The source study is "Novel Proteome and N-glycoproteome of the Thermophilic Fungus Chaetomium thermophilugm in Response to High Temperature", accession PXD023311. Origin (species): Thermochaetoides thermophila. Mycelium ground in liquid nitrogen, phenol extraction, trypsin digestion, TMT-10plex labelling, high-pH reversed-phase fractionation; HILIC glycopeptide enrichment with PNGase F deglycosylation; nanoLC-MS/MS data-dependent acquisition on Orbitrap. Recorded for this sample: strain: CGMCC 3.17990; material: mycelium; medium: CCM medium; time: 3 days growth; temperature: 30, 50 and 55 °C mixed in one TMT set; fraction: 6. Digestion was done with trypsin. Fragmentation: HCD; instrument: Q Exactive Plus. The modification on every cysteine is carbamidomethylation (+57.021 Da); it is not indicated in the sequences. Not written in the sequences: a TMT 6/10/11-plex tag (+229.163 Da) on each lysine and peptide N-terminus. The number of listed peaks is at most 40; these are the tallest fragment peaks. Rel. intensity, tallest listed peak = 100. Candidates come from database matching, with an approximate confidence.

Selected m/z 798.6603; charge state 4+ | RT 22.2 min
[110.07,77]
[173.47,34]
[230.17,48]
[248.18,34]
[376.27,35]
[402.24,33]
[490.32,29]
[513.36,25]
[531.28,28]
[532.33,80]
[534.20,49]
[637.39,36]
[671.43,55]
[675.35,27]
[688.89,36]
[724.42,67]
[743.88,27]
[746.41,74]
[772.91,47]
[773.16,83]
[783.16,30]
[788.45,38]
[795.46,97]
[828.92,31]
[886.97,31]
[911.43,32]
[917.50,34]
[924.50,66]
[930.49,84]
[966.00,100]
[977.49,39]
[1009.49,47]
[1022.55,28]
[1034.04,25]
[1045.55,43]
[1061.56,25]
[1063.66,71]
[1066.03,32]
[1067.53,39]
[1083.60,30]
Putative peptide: LTVGAPWEHEHMM[+15.9949]GPVIHEASFNK
Match confidence: tentative
Not ruled out: LTVGAPWEHEHM[+15.9949]MGPVIHEASFNK (tentative)
Positional isomers that this scan does not fully resolve.
Organism: Chaetomium thermophilum; Measured neutral mass: 3190.612 Da
Annotated peaks, assuming the first: 110.07 H immonium, 230.17 cleaved tag, 376.27 y1, 490.32 y2, 531.28 y7^2, 637.39 y3, 671.43 b5, 675.35 b10^2, 724.42 y4, 743.88 b11^2, 795.46 y5, 911.43 b14^2, 924.50 y6, 1009.49 b16^2, 1061.56 y7, 1066.03 b17^2, 1083.60 b8